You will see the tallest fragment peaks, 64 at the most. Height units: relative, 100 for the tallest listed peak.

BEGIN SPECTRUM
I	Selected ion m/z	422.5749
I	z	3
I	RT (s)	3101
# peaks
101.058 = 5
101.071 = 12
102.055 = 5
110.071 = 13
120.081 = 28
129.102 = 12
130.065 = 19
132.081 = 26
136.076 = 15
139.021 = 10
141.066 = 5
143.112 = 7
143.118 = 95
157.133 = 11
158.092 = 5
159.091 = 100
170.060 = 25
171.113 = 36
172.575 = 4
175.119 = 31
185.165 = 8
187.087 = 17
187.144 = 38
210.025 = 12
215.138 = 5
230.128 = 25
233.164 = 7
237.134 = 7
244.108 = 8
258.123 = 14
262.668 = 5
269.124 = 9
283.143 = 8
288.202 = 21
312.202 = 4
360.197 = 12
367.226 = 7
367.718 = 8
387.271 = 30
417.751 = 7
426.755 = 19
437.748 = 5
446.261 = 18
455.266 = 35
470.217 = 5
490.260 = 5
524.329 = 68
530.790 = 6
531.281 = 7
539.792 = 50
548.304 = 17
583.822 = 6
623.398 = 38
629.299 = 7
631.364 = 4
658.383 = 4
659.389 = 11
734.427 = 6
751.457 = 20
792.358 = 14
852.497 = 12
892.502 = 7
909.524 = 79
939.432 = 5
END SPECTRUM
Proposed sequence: VAWGTQVHVIR
Match probability: 0.99
Mods: none
Calculated mass: 1264.7040 Da
Bond coverage: 10 of 10
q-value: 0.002
Neutral mass: 1264.703 Da
Termini: one end was not made by the enzyme
Order taken from the database: none
What each peak is: 175.119 (y1); 288.202 (y2); 387.271 (y3); 524.329 (y4); 262.668 (y4++); 623.398 (y5); 312.202 (y5++); 751.457 (y6); 852.497 (y7); 426.755 (y7++); 909.524 (y8); 455.266 (y8++); 548.304 (y9++); 583.822 (y10++); 171.113 (b2); 158.092 (y1-NH3); 734.427 (y6-NH3); 367.718 (y6-NH3++); 417.751 (y7-H2O++); 892.502 (y8-NH3); 446.261 (y8-H2O++); 539.792 (y9-NH3++); 143.118 (a2); 230.128 (int. AW-CO); 237.134 (int. VH); 244.108 (int. WG); 258.123 (int. AW); 101.071 (imm. Q); 110.071 (imm. H); 159.091 (imm. W)

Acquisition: The biological material was derived from Sus scrofa domesticus. Sample details: material: cerebellar synaptosome AMPA receptor complexes; treatment: GluA4 nanobody (Nb74) pull-down. The digest was prepared with trypsin. Instrument and fragmentation method: Q Exactive Plus, HCD.